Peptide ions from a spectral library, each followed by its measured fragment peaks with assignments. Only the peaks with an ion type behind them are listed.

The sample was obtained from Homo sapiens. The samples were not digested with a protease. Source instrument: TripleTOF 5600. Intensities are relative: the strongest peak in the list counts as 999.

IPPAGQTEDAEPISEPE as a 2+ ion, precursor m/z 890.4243
211.1460 61 b2
245.1110 784 y2
323.1740 56 internal PPAG
451.2330 48 internal PPAGQ
671.3490 104 y6
794.4230 43 b8
968.4150 46 y9-H2O
980.4810 138 b10
1091.5040 118 b11-H2O
1109.5260 999 b11
1206.5530 73 b12
1319.6801 201 b13
1388.6899 77 b14-H2O
1406.7061 77 b14
Estimated confidence: confident, 99%

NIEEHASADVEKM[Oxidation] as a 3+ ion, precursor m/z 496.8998
200.1350 999 a2
423.1870 308 y3
522.2640 278 y4
631.2720 612 y11^2
637.2810 219 y5
795.3440 254 y7
1132.4860 209 y10
1243.5291 401 y11-H2O
1261.5320 336 y11
1488.6390 509 parent
Estimated confidence: probable, 90%

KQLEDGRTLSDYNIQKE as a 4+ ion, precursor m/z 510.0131
136.0740 298 imm Y
148.0600 37 y1
203.0640 29 internal SD
239.1470 138 b2-H2O
257.1590 48 b2
276.1520 195 y2
278.1130 40 internal YN
370.2440 45 b3
386.2020 117 y3-H2O
387.1850 224 y3-NH3
404.2120 242 y3
414.2160 27 b7^2
517.2990 218 y4
597.2810 45 b5-NH3
614.3120 158 b5
631.3460 153 y5
703.8250 31 b12^2
777.3880 31 y6-NH3
1110.5800 45 b10-H2O
1128.6160 86 b10
1225.6169 92 b11-H2O
1226.6360 37 b11-NH3
1243.6200 999 b11
1378.6940 48 a12
1406.6960 337 b12
1502.7120 25 b13-H2O
1503.7061 37 b13-NH3
1520.7321 578 b13
1633.8030 69 b14
1744.8330 55 b15-NH3
Estimated confidence: confident, 99%